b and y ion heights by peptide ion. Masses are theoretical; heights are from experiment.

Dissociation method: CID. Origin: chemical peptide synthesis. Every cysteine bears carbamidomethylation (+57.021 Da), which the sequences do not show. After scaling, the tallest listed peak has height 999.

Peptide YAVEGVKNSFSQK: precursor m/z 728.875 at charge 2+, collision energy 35
235.1077, int 175 = b2+
275.1714, int 81 = y2+
334.1761, int 121 = b3+
362.2034, int 117 = y3+
374.2054, int 10 = b7++
431.2269, int 59 = b8++
463.2187, int 84 = b4+
469.2587, int 32 = y8++
497.7694, int 78 = y9++
509.2718, int 117 = y4+
520.2402, int 99 = b5+
548.2771, int 46 = b10++
562.2908, int 183 = y10++
596.3038, int 158 = y5+
611.8250, int 809 = y11++
619.3086, int 119 = b6+
647.3435, int 173 = y12++
655.8224, int 46 = b12++
710.3468, int 999 = y6+
747.4036, int 23 = b7+
838.4418, int 641 = y7+
861.4465, int 52 = b8+
937.5101, int 166 = y8+
948.4785, int 80 = b9+
994.5316, int 743 = y9+
1095.5470, int 146 = b10+
1123.5742, int 387 = y10+
1182.5790, int 88 = b11+
1222.6426, int 77 = y11+
1293.6797, int 25 = y12+
1310.6376, int 119 = b12+

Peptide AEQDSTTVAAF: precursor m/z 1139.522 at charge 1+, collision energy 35
329.1456, int 9 = b3+
407.2289, int 24 = y4+
444.1725, int 91 = b4+
508.2766, int 22 = y5+
531.2045, int 49 = b5+
609.3243, int 54 = y6+
632.2522, int 66 = b6+
696.3563, int 34 = y7+
733.2999, int 138 = b7+
811.3832, int 19 = y8+
832.3683, int 648 = b8+
903.4054, int 483 = b9+
939.4418, int 208 = y9+
974.4425, int 999 = b10+
1068.4844, int 19 = y10+

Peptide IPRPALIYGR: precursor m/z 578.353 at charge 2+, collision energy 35
175.1190, int 21 = y1+
211.1441, int 5 = b2+
232.1404, int 9 = y2+
268.1712, int 1 = b5++
311.1896, int 3 = y5++
324.7132, int 3 = b6++
367.2452, int 133 = b3+
381.2552, int 3 = b7++
395.2037, int 64 = y3+
395.2345, int 64 = y7++
462.7869, int 7 = b8++
473.2851, int 235 = y8++
491.2976, int 18 = b9++
508.2878, int 32 = y4+
521.8115, int 164 = y9++
535.3351, int 22 = b5+
621.3719, int 36 = y5+
648.4191, int 99 = b6+
692.4090, int 28 = y6+
761.5032, int 237 = b7+
789.4617, int 999 = y7+
924.5665, int 107 = b8+
945.5629, int 8 = y8+
981.5880, int 132 = b9+
1042.6156, int 1 = y9+

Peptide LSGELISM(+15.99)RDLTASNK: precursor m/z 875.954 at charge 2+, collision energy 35
258.1448, int 25 = b3+
261.1557, int 102 = y2+
348.1878, int 304 = y3+
387.1874, int 184 = b4+
419.2249, int 309 = y4+
500.2715, int 277 = b5+
502.2657, int 94 = b9++
520.2725, int 363 = y5+
526.2637, int 20 = y9++
559.7792, int 97 = b10++
569.7797, int 87 = y10++
613.3555, int 385 = b6+
616.3212, int 133 = b11++
626.3217, int 108 = y11++
633.3566, int 822 = y6+
666.8450, int 67 = b12++
682.8638, int 513 = y12++
700.3876, int 83 = b7+
702.3636, int 80 = b13++
745.8796, int 50 = b14++
747.3851, int 87 = y13++
748.3835, int 164 = y7+
775.8958, int 464 = y14++
802.9011, int 319 = b15++
819.4118, int 203 = y15++
847.4230, int 138 = b8+
904.4847, int 184 = y8+
1003.5241, int 124 = b9+
1051.5200, int 115 = y9+
1118.5510, int 999 = b10+
1138.5521, int 647 = y10+
1231.6351, int 587 = b11+
1251.6361, int 249 = y11+
1332.6827, int 616 = b12+
1364.7202, int 51 = y12+
1403.7198, int 669 = b13+
1490.7520, int 346 = b14+
1493.7628, int 8 = y13+
1550.7843, int 12 = y14+
1604.7948, int 173 = b15+

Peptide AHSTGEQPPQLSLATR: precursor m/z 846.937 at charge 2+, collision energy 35
276.1666, int 9 = y2+
296.1353, int 21 = b3+
347.2037, int 22 = y3+
397.1830, int 7 = b4+
404.6828, int 2 = b8++
443.2613, int 1 = y8++
453.2092, int 1 = b9++
454.2045, int 14 = b5+
460.2878, int 22 = y4+
491.7876, int 22 = y9++
517.2385, int 2 = b10++
547.3198, int 107 = y5+
583.2471, int 93 = b6+
617.2966, int 5 = b12++
620.3383, int 9 = y11++
660.4039, int 48 = y6+
673.8386, int 3 = b13++
699.3728, int 8 = y13++
711.3057, int 522 = b7+
742.8888, int 55 = y14++
759.8810, int 3 = b15++
788.4625, int 10 = y7+
808.3584, int 33 = b8+
811.4183, int 79 = y15++
885.5153, int 79 = y8+
905.4112, int 9 = b9+
982.5680, int 999 = y9+
1033.4697, int 27 = b10+
1110.6266, int 147 = y10+
1146.5538, int 46 = b11+
1233.5858, int 13 = b12+
1239.6692, int 32 = y11+
1296.6907, int 78 = y12+
1346.6699, int 23 = b13+
1397.7383, int 97 = y13+
1417.7070, int 23 = b14+
1484.7704, int 149 = y14+
1518.7546, int 18 = b15+

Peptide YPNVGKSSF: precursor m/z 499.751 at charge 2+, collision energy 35
166.0863, int 42 = y1+
253.1183, int 24 = y2+
261.1234, int 122 = b2+
263.1370, int 1 = y5++
330.1792, int 4 = b6++
340.1503, int 19 = y3+
369.6927, int 24 = y7++
373.6952, int 4 = b7++
375.1663, int 61 = b3+
417.2112, int 45 = b8++
418.2191, int 999 = y8++
468.2453, int 34 = y4+
474.2347, int 166 = b4+
525.2667, int 478 = y5+
531.2562, int 16 = b5+
624.3351, int 139 = y6+
659.3511, int 51 = b6+
738.3781, int 352 = y7+
746.3832, int 16 = b7+
833.4152, int 45 = b8+
835.4308, int 103 = y8+